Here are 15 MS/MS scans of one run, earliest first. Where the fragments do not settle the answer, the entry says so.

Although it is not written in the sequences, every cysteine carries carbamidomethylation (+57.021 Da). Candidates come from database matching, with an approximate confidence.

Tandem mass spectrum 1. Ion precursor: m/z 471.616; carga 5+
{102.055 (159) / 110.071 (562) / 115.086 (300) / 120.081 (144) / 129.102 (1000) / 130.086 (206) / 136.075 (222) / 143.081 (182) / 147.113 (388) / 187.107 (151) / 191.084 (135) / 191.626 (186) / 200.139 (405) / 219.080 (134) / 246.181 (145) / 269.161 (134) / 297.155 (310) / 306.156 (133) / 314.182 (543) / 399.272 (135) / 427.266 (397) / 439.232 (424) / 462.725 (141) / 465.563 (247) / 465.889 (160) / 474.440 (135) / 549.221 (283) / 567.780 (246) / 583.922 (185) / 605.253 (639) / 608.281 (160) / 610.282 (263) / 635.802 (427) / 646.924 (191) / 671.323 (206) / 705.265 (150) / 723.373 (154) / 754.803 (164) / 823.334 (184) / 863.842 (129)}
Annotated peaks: 102.055: E immonium, 110.071: H immonium, 129.102: y(1)-H2O, 130.086: y(1)-NH3, 147.113: y(1), 200.139: b(2), 297.155: b(3)-NH3, 306.156: int(PAH), 314.182: b(3), 399.272: a(4), 427.266: b(4), 439.232: int(NINP), 549.221: y(14)^3+, 605.253: y(16)^3+, 705.265: y(12)^2+, 754.803: y(13)^2+, 823.334: y(14)^2+
Plausible peptides: {"KANINPAHVDSEDHM(+15.99)ESNMAK": 0.40, "KANINPAHVDSEEHM(+15.99)DSNMAK": 0.40, "KANINPAHVDSEDHMESNM(+15.99)AK": 0.10}

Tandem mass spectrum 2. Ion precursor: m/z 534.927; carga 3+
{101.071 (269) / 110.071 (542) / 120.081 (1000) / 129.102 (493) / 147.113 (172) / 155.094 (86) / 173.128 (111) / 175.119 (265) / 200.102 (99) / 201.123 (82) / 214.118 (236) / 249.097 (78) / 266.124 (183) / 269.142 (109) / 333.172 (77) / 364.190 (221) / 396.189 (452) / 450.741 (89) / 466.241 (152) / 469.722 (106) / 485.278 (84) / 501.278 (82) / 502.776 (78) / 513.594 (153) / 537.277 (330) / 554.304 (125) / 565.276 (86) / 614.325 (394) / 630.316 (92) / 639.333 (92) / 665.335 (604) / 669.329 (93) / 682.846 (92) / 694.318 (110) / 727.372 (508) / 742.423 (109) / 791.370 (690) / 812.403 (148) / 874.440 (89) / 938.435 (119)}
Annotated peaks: 101.071: Q immonium, 110.071: H immonium, 120.081: F immonium, 173.128: int(SI-CO), 175.119: y(1), 200.102: int(AQ), 201.123: int(SI), 249.097: b(2)-NH3, 266.124: b(2), 269.142: b(5)^2+, 333.172: b(6)^2+, 364.190: y(6)-CH4SO^2+, 396.189: y(6)^2+, 466.241: b(4), 469.722: y(7)^2+, 501.278: y(4)-CH4SO, 513.594: precursor-CH4SO^3+, 537.277: b(5), 565.276: y(4), 630.316: y(5)-CH4SO, 665.335: b(6), 669.329: y(11)^2+, 694.318: y(5), 727.372: y(6)-CH4SO, 791.370: y(6), 812.403: b(7), 874.440: y(7)-CH4SO, 938.435: y(7)
Plausible peptides: {"HQSIAQFPEM(+15.99)KDR": 0.99}
Matched intensity: 77%
Bonds covered: 8 of 12
Residues the ladder does not order: H1-Q2, S3-I4, M10-D12

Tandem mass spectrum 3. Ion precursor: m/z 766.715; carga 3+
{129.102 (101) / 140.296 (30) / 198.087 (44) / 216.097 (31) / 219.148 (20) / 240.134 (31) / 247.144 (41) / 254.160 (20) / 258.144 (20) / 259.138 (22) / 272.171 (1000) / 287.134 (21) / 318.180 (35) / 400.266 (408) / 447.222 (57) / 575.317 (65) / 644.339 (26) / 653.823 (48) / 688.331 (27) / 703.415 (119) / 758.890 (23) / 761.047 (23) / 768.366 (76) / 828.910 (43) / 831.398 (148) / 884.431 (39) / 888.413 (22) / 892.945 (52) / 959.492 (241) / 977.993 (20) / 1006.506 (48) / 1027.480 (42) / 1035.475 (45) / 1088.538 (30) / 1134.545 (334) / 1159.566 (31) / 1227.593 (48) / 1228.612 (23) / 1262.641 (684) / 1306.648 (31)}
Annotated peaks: 129.102: y(1)-H2O, 198.087: b(3)-H2O, 216.097: b(3), 259.138: a(4), 287.134: b(4), 828.910: y(16)^2+, 884.431: y(17)-NH3^2+, 892.945: y(17)^2+, 977.993: y(19)^2+, 1006.506: y(20)^2+, 1027.480: y(10), 1227.593: y(12)
Plausible peptides: {"ASGAGGIQTQTVTVSAHNEAEAAK": 0.90}
Matched intensity: 12%
Bonds covered: 7 of 23
Residues the ladder does not order: A1-G3, G6-I7, T9-V12, T13-V14, S15-K24
Another precursor seems to contribute: KVFAEKPAEFDPR/2 at m/z 767.41, with 272.171: y(2), 575.317: b(5), 703.415: b(6), 831.398: y(7), 959.492: y(8), 1088.538: y(9), 1159.566: y(10), 1262.641: b(11)

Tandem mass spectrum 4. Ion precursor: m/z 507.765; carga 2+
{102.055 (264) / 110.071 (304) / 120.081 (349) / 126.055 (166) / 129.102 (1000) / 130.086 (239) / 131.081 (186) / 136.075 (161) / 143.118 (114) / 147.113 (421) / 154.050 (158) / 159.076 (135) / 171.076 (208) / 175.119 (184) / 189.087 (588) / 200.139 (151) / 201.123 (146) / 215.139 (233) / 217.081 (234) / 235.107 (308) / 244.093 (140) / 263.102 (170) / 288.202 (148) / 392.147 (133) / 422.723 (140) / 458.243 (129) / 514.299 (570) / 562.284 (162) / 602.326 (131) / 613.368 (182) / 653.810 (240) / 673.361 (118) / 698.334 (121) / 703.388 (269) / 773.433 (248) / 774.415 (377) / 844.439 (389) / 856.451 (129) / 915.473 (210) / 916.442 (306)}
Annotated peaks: 102.055: E immonium, 131.081: a(2), 159.076: b(2), 175.119: y(1), 288.202: y(2), 514.299: y(4), 613.368: y(5), 856.451: y(7)
Plausible peptides: {"SANEVPELR": 0.99}
Matched intensity: 18%
Bonds covered: 5 of 8
Residues the ladder does not order: S1-A2, N3-E4, P6-E7

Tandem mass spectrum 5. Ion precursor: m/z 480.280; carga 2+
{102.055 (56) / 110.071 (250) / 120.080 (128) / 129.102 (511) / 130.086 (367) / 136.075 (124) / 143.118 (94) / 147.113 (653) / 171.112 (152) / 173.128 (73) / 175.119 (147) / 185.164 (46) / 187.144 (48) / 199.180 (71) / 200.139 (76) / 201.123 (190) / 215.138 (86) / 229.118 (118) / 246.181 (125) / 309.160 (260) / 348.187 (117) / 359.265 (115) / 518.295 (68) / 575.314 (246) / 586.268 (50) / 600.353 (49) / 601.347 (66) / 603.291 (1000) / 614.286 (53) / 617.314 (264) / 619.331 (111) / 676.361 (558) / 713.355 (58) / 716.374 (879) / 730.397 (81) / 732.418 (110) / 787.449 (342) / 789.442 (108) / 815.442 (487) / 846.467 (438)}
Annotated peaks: 129.102: y(1)-H2O, 130.086: y(1)-NH3, 143.118: a(2), 147.113: y(1), 171.112: b(2), 348.187: y(4), 518.295: y(6), 575.314: y(7), 676.361: y(8), 789.442: y(9), 846.467: y(10)
Plausible peptides: {"IGITGGIGSGK": 0.99}
Matched intensity: 38%
Bonds covered: 7 of 10
Residues the ladder does not order: G6-I7, G8-G10
Another precursor seems to contribute: RTVMDLVK/2 at m/z 481.28, with 246.181: y(2), 359.265: y(3), 603.291: b(5), 716.374: b(6), 815.442: b(7)

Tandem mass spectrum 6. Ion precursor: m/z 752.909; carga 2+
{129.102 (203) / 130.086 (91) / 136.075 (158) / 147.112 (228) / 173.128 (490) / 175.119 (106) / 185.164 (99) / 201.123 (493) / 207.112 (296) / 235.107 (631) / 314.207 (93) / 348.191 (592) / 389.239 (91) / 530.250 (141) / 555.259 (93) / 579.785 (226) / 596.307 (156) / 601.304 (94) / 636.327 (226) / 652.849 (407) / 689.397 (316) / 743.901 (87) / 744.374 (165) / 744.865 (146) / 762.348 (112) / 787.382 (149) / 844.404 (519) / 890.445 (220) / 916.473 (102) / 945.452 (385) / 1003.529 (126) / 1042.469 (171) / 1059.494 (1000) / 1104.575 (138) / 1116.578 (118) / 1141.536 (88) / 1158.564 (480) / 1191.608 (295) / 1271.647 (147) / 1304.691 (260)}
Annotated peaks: 129.102: y(1)-H2O, 130.086: y(1)-NH3, 147.112: y(1), 173.128: a(2), 201.123: b(2), 314.207: b(3), 389.239: y(3), 596.307: y(10)^2+, 652.849: y(11)^2+, 743.901: precursor-H2O^2+, 762.348: y(6), 890.445: y(7), 1003.529: y(8), 1104.575: y(9), 1116.578: b(10), 1191.608: y(10), 1304.691: y(11)
Plausible peptides: {"TVLSTIKEEDIEK": 0.99}
Matched intensity: 36%
Bonds covered: 8 of 12
Organism: Bacteroides intestinalis
Residues the ladder does not order: T1-V2, E8-D10, I11-E12

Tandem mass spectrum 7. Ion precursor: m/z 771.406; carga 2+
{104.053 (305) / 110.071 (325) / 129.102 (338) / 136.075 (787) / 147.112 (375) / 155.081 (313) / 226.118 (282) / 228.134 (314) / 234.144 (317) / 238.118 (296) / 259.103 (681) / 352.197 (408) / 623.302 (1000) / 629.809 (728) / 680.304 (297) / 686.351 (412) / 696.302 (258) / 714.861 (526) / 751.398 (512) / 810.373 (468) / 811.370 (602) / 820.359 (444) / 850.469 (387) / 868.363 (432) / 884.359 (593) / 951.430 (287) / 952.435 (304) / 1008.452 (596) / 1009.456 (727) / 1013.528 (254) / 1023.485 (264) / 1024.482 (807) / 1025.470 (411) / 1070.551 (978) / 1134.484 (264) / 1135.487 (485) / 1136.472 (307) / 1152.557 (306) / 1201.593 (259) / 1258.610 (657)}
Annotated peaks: 104.053: M immonium, 129.102: y(1)-H2O, 136.075: Y immonium, 147.112: y(1), 228.134: int(GIG), 234.144: y(2), 623.302: y(5), 629.809: y(11)^2+, 686.351: y(12)^2+, 714.861: y(13)^2+, 751.398: y(6), 850.469: y(7), 1013.528: y(8), 1070.551: y(9), 1201.593: y(10), 1258.610: y(11)
Plausible peptides: {"IGIGMGYVKPEYSK": 0.99}
Matched intensity: 45%
Bonds covered: 11 of 13
Residues the ladder does not order: P10-Y12
Another precursor seems to contribute: TLHPDNMAAGPASYGM(+15.99)TDTMGR/3 at m/z 770.67, with 352.197: b(3), 680.304: y(6), 884.359: y(8), 951.430: b(9), 1008.452: b(10)

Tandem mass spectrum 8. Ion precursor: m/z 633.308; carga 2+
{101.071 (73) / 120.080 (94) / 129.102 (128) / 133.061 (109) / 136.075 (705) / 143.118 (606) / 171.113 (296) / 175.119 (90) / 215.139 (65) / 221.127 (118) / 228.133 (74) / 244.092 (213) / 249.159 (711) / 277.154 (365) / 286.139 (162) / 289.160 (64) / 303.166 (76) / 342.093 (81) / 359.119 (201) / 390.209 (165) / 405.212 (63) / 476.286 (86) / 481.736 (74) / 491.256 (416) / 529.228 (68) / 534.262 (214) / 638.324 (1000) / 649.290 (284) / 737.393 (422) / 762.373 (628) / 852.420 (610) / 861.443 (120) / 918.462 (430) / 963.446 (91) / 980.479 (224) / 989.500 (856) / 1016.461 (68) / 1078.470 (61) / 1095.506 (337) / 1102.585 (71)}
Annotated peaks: 101.071: Q immonium, 120.080: F immonium, 143.118: a(2), 171.113: b(2), 175.119: y(1), 244.092: int(DQ), 286.139: b(3), 289.160: y(2), 359.119: int(DQD), 390.209: y(3), 481.736: y(8)-H2O^2+, 491.256: y(4), 529.228: b(5), 638.324: y(5), 737.393: y(6), 852.420: y(7), 963.446: y(8)-NH3, 980.479: y(8), 1078.470: y(9)-NH3, 1095.506: y(9)
Plausible peptides: {"GLDQDVFTTNR": 0.99}
Matched intensity: 50%
Bonds covered: 9 of 10
Organism: Bacteroides intestinalis
Residues the ladder does not order: G1-L2
Another precursor seems to contribute: YLAGVLDSNASR/2 at m/z 633.33, with 277.154: b(2), 405.212: b(4), 534.262: y(5), 649.290: y(6), 762.373: y(7), 861.443: y(8), 918.462: y(9), 989.500: y(10), 1102.585: y(11)

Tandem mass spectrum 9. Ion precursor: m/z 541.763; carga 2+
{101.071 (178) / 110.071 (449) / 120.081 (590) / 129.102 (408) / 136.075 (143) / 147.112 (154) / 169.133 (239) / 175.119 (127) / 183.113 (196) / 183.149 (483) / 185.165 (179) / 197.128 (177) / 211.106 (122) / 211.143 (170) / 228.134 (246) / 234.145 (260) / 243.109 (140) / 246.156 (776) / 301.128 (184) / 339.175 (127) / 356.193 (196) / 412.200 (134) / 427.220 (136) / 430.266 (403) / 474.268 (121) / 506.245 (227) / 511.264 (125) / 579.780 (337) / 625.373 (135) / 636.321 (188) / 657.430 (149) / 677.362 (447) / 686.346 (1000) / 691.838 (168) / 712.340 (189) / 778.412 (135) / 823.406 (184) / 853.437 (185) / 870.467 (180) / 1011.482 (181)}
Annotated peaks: 120.081: F immonium, 175.119: y(1), 712.340: y(6)
Plausible peptides: {"SSPVFADGFR": 0.60, "something unlisted": 0.40}

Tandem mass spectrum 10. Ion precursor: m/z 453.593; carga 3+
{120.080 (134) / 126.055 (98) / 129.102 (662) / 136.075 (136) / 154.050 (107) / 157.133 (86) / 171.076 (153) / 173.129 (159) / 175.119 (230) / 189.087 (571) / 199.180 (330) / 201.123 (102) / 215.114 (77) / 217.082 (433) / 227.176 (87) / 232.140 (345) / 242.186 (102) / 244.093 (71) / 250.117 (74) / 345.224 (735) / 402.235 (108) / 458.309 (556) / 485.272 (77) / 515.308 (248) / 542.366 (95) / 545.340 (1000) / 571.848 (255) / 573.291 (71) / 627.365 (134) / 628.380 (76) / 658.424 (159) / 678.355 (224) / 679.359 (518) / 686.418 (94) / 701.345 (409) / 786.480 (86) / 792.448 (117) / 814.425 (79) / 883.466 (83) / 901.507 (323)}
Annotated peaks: 173.129: int(LS-CO), 175.119: y(1), 189.087: a(2), 199.180: int(LL-CO), 201.123: int(LS), 215.114: y(2)-NH3, 217.082: b(2), 227.176: int(LL), 232.140: y(2), 242.186: int(LK), 244.093: int(DQ), 345.224: y(3), 458.309: y(4), 485.272: int(LKDQ), 515.308: y(9)^2+, 545.340: y(5), 571.848: y(10)^2+, 573.291: b(5), 627.365: y(11)-H2O^2+, 658.424: y(6), 701.345: b(6), 786.480: y(7), 814.425: b(7), 901.507: y(8)
Plausible peptides: {"SELKDQLSLLGR": 0.99}
Matched intensity: 71%
Bonds covered: 10 of 11
Organism: Bacteroides intestinalis
Residues the ladder does not order: S1-E2

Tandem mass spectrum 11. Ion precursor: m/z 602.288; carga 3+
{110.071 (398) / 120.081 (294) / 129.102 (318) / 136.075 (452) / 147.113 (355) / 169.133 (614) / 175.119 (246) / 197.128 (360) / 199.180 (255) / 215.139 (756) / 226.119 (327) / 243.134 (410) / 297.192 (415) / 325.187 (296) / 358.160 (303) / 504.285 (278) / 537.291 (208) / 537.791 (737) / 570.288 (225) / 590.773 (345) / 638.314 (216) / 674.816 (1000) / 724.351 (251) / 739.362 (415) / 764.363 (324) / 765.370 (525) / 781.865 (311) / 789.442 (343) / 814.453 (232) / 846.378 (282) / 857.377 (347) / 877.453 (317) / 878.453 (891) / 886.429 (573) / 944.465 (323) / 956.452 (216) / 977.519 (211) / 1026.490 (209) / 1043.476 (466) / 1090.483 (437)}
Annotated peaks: 110.071: H immonium, 120.081: F immonium, 136.075: Y immonium, 175.119: y(1), 215.139: a(2), 243.134: b(2), 358.160: b(3), 590.773: y(10)^2+, 674.816: y(12)^2+, 724.351: y(13)^2+, 781.865: y(14)^2+, 846.378: y(15)^2+, 857.377: y(7), 956.452: y(8), 1043.476: y(9)
Plausible peptides: {"LEDVPAHSVGEYFADR": 0.99}
Matched intensity: 39%
Bonds covered: 9 of 15
Residues the ladder does not order: P5-A6, G10-D15
Another precursor seems to contribute: AGPVLMEPIM(+15.99)K/2 at m/z 601.32, with 147.113: y(1), 226.119: b(3), 325.187: b(4), 504.285: y(4), 764.363: y(6), 877.453: y(7)

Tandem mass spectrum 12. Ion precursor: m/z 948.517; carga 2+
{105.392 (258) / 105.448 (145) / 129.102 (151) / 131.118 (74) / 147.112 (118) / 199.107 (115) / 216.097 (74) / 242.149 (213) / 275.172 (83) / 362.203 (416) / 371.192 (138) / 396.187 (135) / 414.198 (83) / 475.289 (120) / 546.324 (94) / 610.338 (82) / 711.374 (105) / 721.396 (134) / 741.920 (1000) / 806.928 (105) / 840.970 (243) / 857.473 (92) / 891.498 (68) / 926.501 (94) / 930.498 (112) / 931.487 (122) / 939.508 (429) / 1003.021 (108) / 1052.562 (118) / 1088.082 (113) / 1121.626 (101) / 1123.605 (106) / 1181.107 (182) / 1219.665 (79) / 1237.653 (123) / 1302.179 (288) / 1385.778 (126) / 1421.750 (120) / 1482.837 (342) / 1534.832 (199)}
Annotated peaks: 129.102: y(1)-H2O, 147.112: y(1), 199.107: int(TP), 216.097: b(3), 242.149: int(LQ), 275.172: y(2), 362.203: y(3), 396.187: b(5)-H2O, 414.198: b(5), 475.289: y(4), 546.324: y(5), 610.338: b(12)^2+, 711.374: b(14)^2+, 741.920: y(13)^2+, 840.970: y(15)^2+, 891.498: y(16)^2+, 939.508: precursor-H2O^2+, 1219.665: b(12), 1385.778: y(12), 1421.750: b(14), 1482.837: y(13), 1534.832: b(15)
Plausible peptides: {"GGTPTPPKEILQMAISQK": 0.99}
Matched intensity: 65%
Bonds covered: 10 of 17
Organism: Bacteroides intestinalis
Residues the ladder does not order: P4-T5, P7-Q12

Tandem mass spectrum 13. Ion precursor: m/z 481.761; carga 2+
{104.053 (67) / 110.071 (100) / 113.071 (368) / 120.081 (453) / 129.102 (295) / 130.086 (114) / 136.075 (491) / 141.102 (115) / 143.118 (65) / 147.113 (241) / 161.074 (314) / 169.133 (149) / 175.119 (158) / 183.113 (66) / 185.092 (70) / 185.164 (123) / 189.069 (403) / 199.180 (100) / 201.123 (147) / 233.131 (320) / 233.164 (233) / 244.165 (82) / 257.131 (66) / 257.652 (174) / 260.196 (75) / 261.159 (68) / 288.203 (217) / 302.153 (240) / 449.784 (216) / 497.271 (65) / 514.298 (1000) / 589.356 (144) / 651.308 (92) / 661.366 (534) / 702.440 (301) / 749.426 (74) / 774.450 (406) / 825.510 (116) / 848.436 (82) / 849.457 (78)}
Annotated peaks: 104.053: M immonium, 120.081: F immonium, 161.074: a(2), 175.119: y(1), 189.069: b(2), 233.164: int(LF-CO), 257.652: y(4)^2+, 261.159: int(LF), 288.203: y(2), 302.153: b(3), 497.271: y(4)-NH3, 514.298: y(4), 661.366: y(5), 774.450: y(6)
Plausible peptides: {"GMLFPELR": 0.99}
Matched intensity: 51%
Bonds covered: 5 of 7
Residues the ladder does not order: G1-M2, P5-E6

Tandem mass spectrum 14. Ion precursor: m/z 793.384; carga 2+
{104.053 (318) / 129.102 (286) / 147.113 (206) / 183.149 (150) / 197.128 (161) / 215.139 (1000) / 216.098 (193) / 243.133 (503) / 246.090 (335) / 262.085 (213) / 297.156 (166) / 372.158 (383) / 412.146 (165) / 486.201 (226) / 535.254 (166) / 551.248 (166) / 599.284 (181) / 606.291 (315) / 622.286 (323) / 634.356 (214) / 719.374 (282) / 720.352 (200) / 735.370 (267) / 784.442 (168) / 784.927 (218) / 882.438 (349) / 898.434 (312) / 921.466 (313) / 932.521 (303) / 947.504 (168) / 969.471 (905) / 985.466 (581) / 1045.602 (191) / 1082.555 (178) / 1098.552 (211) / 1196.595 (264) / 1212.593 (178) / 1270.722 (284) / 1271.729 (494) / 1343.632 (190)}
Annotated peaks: 104.053: M immonium, 129.102: y(1)-H2O, 147.113: y(1), 215.139: a(2), 243.133: b(2), 262.085: int(M(+15.99)N), 372.158: b(3)-H2O, 486.201: b(4)-H2O, 535.254: y(4), 599.284: b(5)-H2O, 606.291: y(5), 719.374: y(6), 720.352: y(12)-NH3^2+, 882.438: y(7), 969.471: y(8), 1082.555: y(9), 1196.595: y(10), 1343.632: y(11)
Plausible peptides: {"EIM(+15.99)NLSYLAEQMK": 0.99}
Matched intensity: 53%
Bonds covered: 9 of 12
Residues the ladder does not order: E1-I2, E10-M12

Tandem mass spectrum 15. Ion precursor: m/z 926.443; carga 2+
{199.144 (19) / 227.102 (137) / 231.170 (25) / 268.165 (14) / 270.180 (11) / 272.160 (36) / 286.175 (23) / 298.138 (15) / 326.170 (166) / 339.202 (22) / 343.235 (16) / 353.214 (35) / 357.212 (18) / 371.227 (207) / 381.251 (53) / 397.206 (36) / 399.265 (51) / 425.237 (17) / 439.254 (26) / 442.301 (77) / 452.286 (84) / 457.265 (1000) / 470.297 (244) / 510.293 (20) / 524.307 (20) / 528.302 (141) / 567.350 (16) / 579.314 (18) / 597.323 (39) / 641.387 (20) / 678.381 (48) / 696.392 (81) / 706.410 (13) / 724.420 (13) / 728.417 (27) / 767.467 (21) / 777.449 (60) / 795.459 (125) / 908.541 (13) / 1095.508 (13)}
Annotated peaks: 1095.508: y(9)
Plausible peptides: {"GISEEQIAEQLACFEK": 0.60, "something unlisted": 0.40}

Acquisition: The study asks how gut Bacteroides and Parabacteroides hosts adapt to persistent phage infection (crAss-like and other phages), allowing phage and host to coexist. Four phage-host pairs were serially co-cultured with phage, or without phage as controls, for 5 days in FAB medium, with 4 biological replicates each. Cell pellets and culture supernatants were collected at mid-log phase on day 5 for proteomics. Proteolysis: trypsin. For these measurements the instrument was Orbitrap Exploris 480 and fragmentation was done by HCD.